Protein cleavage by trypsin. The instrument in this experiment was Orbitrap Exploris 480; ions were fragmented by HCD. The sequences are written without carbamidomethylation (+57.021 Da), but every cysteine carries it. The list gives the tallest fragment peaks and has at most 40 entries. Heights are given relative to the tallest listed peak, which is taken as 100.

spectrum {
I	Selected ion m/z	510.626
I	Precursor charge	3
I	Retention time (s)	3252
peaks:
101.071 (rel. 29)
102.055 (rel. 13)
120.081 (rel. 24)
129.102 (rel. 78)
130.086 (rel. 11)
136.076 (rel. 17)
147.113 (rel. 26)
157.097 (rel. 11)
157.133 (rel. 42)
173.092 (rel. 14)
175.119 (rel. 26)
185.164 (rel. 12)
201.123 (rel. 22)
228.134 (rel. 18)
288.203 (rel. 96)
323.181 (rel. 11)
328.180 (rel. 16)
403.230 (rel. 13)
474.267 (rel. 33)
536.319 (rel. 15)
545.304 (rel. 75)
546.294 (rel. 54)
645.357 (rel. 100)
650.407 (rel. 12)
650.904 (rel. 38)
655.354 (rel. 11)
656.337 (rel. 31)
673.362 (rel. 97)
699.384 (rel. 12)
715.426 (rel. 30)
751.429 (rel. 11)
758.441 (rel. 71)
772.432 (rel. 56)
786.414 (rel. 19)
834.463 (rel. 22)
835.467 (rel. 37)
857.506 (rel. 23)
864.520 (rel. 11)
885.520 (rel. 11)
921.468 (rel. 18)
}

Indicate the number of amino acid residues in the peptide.
The peptide is 14 residues long.

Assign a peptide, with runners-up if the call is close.
KTSTQVLVQAADLR - 0.99

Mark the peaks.
101.071 (imm Q), 175.119 (y1), 228.134 (internal QV), 288.203 (y2), 323.181 (b6++), 328.180 (y6-H2O++), 403.230 (y3), 474.267 (y4), 545.304 (y5), 546.294 (b5), 645.357 (b6), 655.354 (y6-H2O), 656.337 (y6-NH3), 673.362 (y6), 758.441 (b7), 772.432 (y7), 857.506 (b8), 885.520 (y8)

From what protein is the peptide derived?
DUF4494 domain-containing protein (BT_1331, Q8A843, Bacteroides thetaiotaomicron), residues 98 to 111; the same sequence is also encoded elsewhere (other genes: 3).

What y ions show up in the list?
y1, y2, y3, y4, y5, y6, y7 and y8.